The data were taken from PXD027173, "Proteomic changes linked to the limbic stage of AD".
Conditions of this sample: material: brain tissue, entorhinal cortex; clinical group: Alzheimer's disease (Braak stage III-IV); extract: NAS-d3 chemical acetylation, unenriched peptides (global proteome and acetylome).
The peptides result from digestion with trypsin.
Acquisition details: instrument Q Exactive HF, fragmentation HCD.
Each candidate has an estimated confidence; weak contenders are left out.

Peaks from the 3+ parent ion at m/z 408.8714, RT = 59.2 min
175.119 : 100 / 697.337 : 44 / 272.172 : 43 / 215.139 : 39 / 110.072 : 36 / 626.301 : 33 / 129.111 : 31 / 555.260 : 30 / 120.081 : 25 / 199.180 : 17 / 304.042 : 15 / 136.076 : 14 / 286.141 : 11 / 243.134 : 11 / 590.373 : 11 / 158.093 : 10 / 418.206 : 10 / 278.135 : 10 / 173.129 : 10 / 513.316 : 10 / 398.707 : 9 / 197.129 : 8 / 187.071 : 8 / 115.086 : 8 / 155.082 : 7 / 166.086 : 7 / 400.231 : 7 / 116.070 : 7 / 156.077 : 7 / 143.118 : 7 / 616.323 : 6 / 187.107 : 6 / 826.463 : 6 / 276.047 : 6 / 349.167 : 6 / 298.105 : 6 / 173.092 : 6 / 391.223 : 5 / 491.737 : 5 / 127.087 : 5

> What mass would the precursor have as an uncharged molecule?
Multiplying (m/z − 1.00728) by 3 gives a neutral mass of 1223.592 Da.

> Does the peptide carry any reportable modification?
No modifications to list.

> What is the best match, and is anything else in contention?
LEADVAAHQDR (prob. 0.99)

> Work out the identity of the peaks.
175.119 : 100 y1 / 697.337 : 44 y6 / 272.172 : 43 ? / 215.139 : 39 a2 / 110.072 : 36 Imm-H / 626.301 : 33 y5 / 129.111 : 31 ? / 555.260 : 30 y4 / 120.081 : 25 ? / 199.180 : 17 ? / 304.042 : 15 ? / 136.076 : 14 ? / 286.141 : 11 internal ADV / 243.134 : 11 b2 / 590.373 : 11 ? / 158.093 : 10 y1-NH3 / 418.206 : 10 y3 / 278.135 : 10 y4++ / 173.129 : 10 ? / 513.316 : 10 ? / 398.707 : 9 y7++ / 197.129 : 8 ? / 187.071 : 8 internal AD / 115.086 : 8 ? / 155.082 : 7 ? / 166.086 : 7 ? / 400.231 : 7 ? / 116.070 : 7 ? / 156.077 : 7 ? / 143.118 : 7 ? / 616.323 : 6 ? / 187.107 : 6 ? / 826.463 : 6 ? / 276.047 : 6 ? / 349.167 : 6 ? / 298.105 : 6 ? / 173.092 : 6 ? / 391.223 : 5 ? / 491.737 : 5 y9++ / 127.087 : 5 ?

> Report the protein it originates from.
Spectrin alpha chain, non-erythrocytic 1 (SPTAN1, Q13813), residues 723 to 733.

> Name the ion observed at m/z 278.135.
m/z 278.135 represents y4++, namely the last 4 residues (HQDR), charge 2+.